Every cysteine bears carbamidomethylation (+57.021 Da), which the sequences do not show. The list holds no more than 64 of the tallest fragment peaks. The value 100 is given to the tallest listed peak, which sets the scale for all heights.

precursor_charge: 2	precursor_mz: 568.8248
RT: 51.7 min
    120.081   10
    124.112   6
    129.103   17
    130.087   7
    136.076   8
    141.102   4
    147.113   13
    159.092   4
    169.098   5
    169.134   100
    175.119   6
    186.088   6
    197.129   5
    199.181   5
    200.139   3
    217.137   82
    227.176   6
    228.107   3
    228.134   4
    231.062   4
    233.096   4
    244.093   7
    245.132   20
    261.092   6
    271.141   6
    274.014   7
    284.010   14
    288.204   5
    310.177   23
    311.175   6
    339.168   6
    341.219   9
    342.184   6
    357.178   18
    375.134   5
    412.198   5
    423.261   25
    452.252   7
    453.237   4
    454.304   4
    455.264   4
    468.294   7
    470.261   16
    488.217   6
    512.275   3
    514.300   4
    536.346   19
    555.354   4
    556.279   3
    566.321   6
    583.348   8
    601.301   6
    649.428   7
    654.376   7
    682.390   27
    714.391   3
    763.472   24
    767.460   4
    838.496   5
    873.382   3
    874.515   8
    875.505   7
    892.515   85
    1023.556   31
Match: LMENILLYK - 99%
Precursor error: +3.5 ppm; Intensity explained: 60%; Backbone bonds with an ion: 8 of 8; Source protein: Interleukin-1 receptor-associated kinase-like 2 (IRAK2, O43187); Protein's organism: Homo sapiens; Measured neutral mass: 1135.635 Da; Order not shown by the fragments: none
Fragment assignments: {"129.103": "y1-H2O", "130.087": "y1-NH3", "136.076": "immonium Y", "147.113": "y1", "199.181": "int(IL-CO)", "200.139": "int(NI-CO)", "217.137": "a2", "227.176": "int(IL)", "228.134": "int(NI)", "233.096": "int(ME-CO)", "244.093": "int(EN)", "245.132": "b2", "261.092": "int(ME)", "310.177": "y2", "339.168": "int(ENI-H2O)", "341.219": "int(NIL)", "357.178": "int(ENI)", "375.134": "int(MEN)", "423.261": "y3", "454.304": "int(NILL)", "470.261": "int(ENIL)", "488.217": "b4", "536.346": "y4", "601.301": "b5", "649.428": "y5", "714.391": "b6", "763.472": "y6", "892.515": "y7", "1023.556": "y8"}

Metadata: The analysed material came from Homo sapiens. Protease for the digest: trypsin. The peptide ions were fragmented by HCD.